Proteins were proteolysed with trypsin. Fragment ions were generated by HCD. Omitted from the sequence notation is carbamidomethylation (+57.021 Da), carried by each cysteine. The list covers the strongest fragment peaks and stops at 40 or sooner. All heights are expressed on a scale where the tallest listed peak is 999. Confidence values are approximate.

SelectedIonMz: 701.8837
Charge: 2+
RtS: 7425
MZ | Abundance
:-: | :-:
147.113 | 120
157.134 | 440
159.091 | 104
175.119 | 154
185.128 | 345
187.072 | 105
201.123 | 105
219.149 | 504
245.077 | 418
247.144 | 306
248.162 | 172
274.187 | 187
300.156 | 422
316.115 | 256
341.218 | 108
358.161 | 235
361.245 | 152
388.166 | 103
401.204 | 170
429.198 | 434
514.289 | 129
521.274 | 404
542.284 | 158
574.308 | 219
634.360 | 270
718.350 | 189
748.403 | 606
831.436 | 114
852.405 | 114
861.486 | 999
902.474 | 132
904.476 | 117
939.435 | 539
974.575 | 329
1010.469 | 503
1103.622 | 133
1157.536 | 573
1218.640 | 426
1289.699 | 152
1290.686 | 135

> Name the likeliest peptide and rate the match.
{"LADEILNLCLTK": "99%"}

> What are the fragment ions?
y1 +K at 147.113; y2 +T at 248.162; y3 +L at 361.245; y4 +C at 521.274; y5 +L at 634.360; y6 +N at 748.403; y7 +L at 861.486; y8 +I at 974.575; y9 +E at 1103.622; y10 +D at 1218.640; b2 +LA at 185.128; b3 +D at 300.156; b4 +E at 429.198; b5 +I at 542.284; a2 at 157.134; a4 at 401.204; a5 at 514.289; internal AD at 187.072; internal DE at 245.077; internal ADE at 316.115; internal ILN at 341.218; internal DEI at 358.161; internal NLC at 388.166
Probably co-isolated: VFFASYDNVWR (2+), giving y1 at 175.119; b2 at 247.144; y4 at 574.308; y6 at 852.405; y7 at 939.435; y8 at 1010.469; y9 at 1157.536